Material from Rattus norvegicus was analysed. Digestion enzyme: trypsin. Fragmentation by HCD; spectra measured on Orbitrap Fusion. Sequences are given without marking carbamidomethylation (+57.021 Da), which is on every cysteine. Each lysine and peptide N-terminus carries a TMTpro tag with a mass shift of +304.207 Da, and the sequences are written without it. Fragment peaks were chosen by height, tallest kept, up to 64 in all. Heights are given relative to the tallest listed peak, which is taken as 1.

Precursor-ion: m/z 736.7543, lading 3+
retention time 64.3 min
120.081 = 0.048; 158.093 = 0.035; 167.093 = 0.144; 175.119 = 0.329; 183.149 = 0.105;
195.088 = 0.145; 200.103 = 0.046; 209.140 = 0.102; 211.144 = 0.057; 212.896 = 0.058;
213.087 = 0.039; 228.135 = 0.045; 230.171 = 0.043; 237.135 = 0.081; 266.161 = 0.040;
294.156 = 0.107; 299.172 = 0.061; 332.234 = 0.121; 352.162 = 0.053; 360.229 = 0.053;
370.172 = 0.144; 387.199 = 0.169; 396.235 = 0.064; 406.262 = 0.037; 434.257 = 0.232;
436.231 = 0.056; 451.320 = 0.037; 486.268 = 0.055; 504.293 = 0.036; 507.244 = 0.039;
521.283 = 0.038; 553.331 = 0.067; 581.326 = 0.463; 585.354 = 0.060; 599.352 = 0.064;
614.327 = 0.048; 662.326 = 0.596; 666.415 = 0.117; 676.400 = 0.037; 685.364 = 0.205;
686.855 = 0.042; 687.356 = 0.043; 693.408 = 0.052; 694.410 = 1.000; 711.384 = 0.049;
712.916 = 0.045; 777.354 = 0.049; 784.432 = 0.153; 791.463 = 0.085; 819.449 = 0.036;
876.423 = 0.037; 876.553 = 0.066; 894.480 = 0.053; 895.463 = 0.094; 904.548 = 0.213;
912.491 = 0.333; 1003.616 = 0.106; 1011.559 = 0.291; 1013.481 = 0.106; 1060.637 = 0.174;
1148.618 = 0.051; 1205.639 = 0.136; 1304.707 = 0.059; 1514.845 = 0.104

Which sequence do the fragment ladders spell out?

In neutral form, the 3+ precursor at m/z 736.7543 has a mass of 2207.241 Da.

y series, reading in from the C-terminus, initial value water plus a proton (19.018):
y1 175.119: +156.101 = R
y3 387.199: +212.080 = possibly D + P (order not shown)
y4 486.268: +99.069 = V
y5 614.327: +128.059 = Q
y6 685.364: +71.037 = A
y7 784.432: +99.068 = V
y8 912.491: +128.059 = Q
y9 1011.559: +99.068 = V
y10 1148.618: +137.059 = H
y11 1205.639: +57.021 = G
y12 1304.707: +99.068 = V
y14 1514.845: +210.138 = possibly L/I + P (order not shown)
End of the y ladder to MH+: 693.40 = residues left unassigned

b series, read from the N-terminus, beginning at a proton (1.007):
b1 434.257: +433.250 = E with the terminal +304.21
b2 581.326: +147.069 = F
b3 694.410: +113.084 = L/I
b4 791.463: +97.053 = P
b5 904.548: +113.085 = L/I
b6 1003.616: +99.068 = V
b7 1060.637: +57.021 = G

These singly charged ions give only part of the sequence: EFLPLVGHVQVAQV<gap 212.080>R. Any L could be I.

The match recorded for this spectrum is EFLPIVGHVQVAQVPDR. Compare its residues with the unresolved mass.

212.080: PD, 212.080 by calculation
Total: 2207.239 Da calculated, 2207.241 Da from the precursor.

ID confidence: 99%
Explained peaks: imm F 120.081; y1-NH3 158.093; internal GH-CO 167.093; y1 175.119; internal LP-CO 183.149; internal GH 195.088; internal AQ 200.103; internal HV-CO 209.140; internal LP 211.144; internal PD 213.087; internal VQ 228.135; internal HV 237.135; internal VGH 294.156; internal QVA 299.172; y3-NH3 370.172; y3 387.199; a1 406.262; b1 434.257; y4 486.268; internal PIVGH 504.293; a2 553.331; b2 581.326; b8^2+ 599.352; y5 614.327; a3 666.415; b3-H2O 676.400; y6 685.364; b3 694.410; b10^2+ 712.916; y7 784.432; b4 791.463; a5 876.553; y8-H2O 894.480; y8-NH3 895.463; b5 904.548; y8 912.491; b6 1003.616; y9 1011.559; b7 1060.637; y10 1148.618; y11 1205.639; y12 1304.707; y14 1514.845